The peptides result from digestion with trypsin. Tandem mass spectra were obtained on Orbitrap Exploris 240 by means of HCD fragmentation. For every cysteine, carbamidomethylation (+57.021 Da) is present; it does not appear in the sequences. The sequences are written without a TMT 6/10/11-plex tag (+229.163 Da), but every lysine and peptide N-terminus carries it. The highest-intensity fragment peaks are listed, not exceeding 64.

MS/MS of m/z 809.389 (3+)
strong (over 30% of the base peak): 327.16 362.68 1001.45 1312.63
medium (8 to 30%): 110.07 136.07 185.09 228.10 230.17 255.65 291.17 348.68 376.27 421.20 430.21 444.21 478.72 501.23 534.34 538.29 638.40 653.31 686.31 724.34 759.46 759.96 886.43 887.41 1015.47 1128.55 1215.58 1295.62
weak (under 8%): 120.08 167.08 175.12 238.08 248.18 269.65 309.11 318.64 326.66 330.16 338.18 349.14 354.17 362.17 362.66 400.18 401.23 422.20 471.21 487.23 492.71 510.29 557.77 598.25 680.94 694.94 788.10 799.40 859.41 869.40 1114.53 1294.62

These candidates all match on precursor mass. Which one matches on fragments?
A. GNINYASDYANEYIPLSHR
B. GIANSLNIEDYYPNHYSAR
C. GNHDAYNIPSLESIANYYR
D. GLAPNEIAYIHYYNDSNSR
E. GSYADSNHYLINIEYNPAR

Final answer: C, GNHDAYNIPSLESIANYYR. b and y ions that find a matching peak: 2 for A, 1 for B, 22 for C, 1 for D and 1 for E.

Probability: 0.99
Identified fragments: {"110.07": "H immonium", "136.07": "Y immonium", "167.08": "internal PS-H2O", "175.12": "y1", "185.09": "internal PS", "230.17": "intact tag", "269.65": "b3++", "318.64": "b4-NH3++", "327.16": "b4++", "330.16": "internal SLE", "338.18": "y2", "349.14": "internal AYN", "354.17": "b5-NH3++", "362.68": "b5++", "401.23": "b2", "444.21": "b6++", "492.71": "b7-NH3++", "501.23": "b7++", "510.29": "a3", "538.29": "b3", "557.77": "b8++", "598.25": "y4-NH3", "653.31": "b4", "686.31": "y5", "724.34": "b5", "799.40": "y6", "859.41": "a6", "869.40": "b6-H2O", "886.43": "y7", "887.41": "b6", "1001.45": "b7", "1015.47": "y8", "1114.53": "b8", "1128.55": "y9", "1215.58": "y10", "1294.62": "y11-H2O", "1295.62": "y11-NH3", "1312.63": "y11"}